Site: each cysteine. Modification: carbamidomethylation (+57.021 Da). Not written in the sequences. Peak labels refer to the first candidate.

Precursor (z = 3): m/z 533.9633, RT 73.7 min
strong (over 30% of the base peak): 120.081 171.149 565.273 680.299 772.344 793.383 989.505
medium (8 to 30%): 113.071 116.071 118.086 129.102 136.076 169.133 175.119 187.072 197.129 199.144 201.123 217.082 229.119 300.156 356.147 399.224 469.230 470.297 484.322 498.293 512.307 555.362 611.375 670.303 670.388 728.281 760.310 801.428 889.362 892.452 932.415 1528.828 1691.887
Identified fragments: 175.119: y1, 565.273: y4, 680.299: y5, 793.383: y6, 892.452: y7, 989.505: y8, 199.144: b2, 498.293: b5, 611.375: b6, 171.149: a2, 470.297: a5, 169.133: int(PV-CO), 187.072: int(EG), 197.129: int(PV), 201.123: int(VE-CO), 229.119: int(VE), 300.156: int(EGL), 399.224: int(VEGL), 120.081: imm F
Plausible peptides:
- VVEGLLPVLDNFER (prob. 99%)
Modifications: none | Formula: C73H118N18O22 | Precursor error: +0.8 ppm | Share of listed intensity explained: 63% | Cleavages seen: 8 of 13 | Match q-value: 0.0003 | Precursor neutral mass: 1598.868 Da | Order not shown by the fragments: E3-L5, N11-E13
Further peaks fit a co-eluting peptide: SEIPEELMDALVPR, charge 3, m/z 533.61; its peaks: 217.082: b2, 484.322: y4, 555.362: y5, 670.388: y6, 801.428: y7

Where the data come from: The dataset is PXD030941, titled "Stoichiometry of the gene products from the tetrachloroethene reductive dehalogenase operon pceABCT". Digestion enzyme: trypsin. Acquired on Orbitrap Exploris 480.